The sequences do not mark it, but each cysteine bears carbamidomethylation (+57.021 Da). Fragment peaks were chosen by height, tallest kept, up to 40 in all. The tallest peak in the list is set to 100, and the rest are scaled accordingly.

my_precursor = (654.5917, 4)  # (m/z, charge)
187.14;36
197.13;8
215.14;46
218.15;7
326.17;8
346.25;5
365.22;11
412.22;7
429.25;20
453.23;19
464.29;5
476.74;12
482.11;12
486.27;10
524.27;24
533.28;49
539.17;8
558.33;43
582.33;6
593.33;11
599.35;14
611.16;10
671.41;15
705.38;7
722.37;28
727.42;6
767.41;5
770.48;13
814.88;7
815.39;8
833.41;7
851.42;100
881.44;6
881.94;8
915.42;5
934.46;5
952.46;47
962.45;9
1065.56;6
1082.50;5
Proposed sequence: KQTQLQQNNYQNDELVIPDAKK (prob. 0.90)
Modifications: none
Calculated monoisotopic mass: 2614.3351 Da
Error: +1.0 ppm
From protein: Enhancer of mRNA-decapping protein 3 (EDC3, P39998)
Position in protein: 141-162
Taxon: Saccharomyces cerevisiae
Measured neutral mass: 2614.338 Da
Order not shown by the fragments: K1-Q4, Q7-L15, P18-D19, A20-K22
Peak annotations: IPD internal 326.17, y(3) 346.25, PDAK internal 412.22, b(4) 486.27, b(9)-18^2+ 533.28, y(5) 558.33, b(5)-17 582.33, b(5) 599.35, y(6) 671.41, b(6) 727.42, y(7) 770.48

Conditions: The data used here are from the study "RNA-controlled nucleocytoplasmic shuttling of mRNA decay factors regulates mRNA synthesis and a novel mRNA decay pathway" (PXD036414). The sample was sourced from Saccharomyces cerevisiae. Conditions of this sample: treatment: anti-FLAG pull-down (bait Xrn1-FLAG); extract: SDS-PAGE in-gel tryptic digest. The digest was prepared with trypsin. Instrument: Q Exactive, HCD.